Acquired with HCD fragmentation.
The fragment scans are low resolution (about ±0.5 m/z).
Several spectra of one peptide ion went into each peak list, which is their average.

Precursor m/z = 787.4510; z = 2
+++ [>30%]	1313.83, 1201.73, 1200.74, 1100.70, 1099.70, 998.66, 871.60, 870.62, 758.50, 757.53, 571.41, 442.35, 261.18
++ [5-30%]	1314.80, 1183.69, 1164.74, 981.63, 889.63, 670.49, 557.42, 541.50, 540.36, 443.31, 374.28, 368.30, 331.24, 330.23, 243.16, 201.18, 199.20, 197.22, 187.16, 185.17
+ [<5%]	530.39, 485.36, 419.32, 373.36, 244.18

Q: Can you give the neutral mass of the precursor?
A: 1572.887 Da, which is the difference m/z − 1.00728 multiplied by 2.

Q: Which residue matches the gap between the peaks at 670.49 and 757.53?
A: A gap of 87.04 fits serine (S), residue mass 87.03.

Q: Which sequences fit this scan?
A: {"FLLTTQLSVEGPIR": 0.99}

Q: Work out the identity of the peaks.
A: [(243.16, "b2-H2O"), (261.18, "b2"), (368.30, "y3-NH3"), (374.28, "b3"), (442.35, "y4"), (443.31, "y4 isotope"), (541.50, "y10-H2O++"), (571.41, "y5"), (670.49, "y6"), (757.53, "y7"), (758.50, "y7 isotope"), (870.62, "y8"), (871.60, "y8 isotope"), (981.63, "y9-NH3"), (998.66, "y9"), (1099.70, "y10"), (1100.70, "y10 isotope"), (1183.69, "y11-NH3"), (1200.74, "y11"), (1201.73, "y11 isotope"), (1313.83, "y12"), (1314.80, "y12 isotope")]

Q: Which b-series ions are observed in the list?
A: b2 and b3.

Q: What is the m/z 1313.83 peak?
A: m/z 1313.83 represents y12, namely the last 12 residues (LTTQLSVEGPIR), charge 1+.

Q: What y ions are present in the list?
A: y4, y5, y6, y7, y8, y9, y10, y11 and y12.